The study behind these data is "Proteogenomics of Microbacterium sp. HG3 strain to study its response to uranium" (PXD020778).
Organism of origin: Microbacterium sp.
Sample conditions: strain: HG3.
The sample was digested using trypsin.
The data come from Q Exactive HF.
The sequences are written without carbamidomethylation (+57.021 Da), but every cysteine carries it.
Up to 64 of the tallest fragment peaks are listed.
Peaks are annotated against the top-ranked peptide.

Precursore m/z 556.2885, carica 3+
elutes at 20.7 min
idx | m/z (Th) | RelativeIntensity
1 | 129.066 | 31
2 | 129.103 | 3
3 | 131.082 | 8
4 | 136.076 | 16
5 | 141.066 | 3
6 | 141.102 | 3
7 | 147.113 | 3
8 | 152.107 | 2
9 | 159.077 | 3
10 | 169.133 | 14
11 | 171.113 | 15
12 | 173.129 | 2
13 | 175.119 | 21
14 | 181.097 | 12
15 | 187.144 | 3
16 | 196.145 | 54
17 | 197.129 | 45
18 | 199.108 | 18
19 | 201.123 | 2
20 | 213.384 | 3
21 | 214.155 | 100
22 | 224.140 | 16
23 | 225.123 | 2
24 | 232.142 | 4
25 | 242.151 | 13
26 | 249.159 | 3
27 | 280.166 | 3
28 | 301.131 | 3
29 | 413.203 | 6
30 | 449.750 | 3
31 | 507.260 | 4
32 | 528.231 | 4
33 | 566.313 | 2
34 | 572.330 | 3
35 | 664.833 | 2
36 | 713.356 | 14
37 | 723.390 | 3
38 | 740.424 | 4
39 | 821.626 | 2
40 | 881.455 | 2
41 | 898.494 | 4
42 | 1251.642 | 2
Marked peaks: y1 = 175.119 | y5 = 572.330 | y7 = 740.424 | y9 = 898.494 | y9(2+) = 449.750 | y10(2+) = 507.260 | y13(2+) = 664.833 | y14(2+) = 713.356 | b2 = 242.151 | y7-17 = 723.390 | y9-17 = 881.455 | b2-18 = 224.140 | b2-17 = 225.123 | a2 = 214.155 | SA-28 internal = 131.082 | SA-18 internal = 141.066 | SA internal = 159.077 | PT-28 internal = 171.113 | TV-28 internal = 173.129 | PT-18 internal = 181.097 | PT internal = 199.108 | TV internal = 201.123 | PTVD internal = 413.203 | PTVDD internal = 528.231
Proposed peptide: QIPTVDDSAPAPGSRR [90%]
Formula: C69H115N23O25 | Mass error: +0.1 ppm | Share of listed intensity explained: 58% | Cleavages seen: 7 of 15 | Residues whose order the peaks leave open: Q1-I2, T4-D6, S8-A9, P10-A11, P12-R15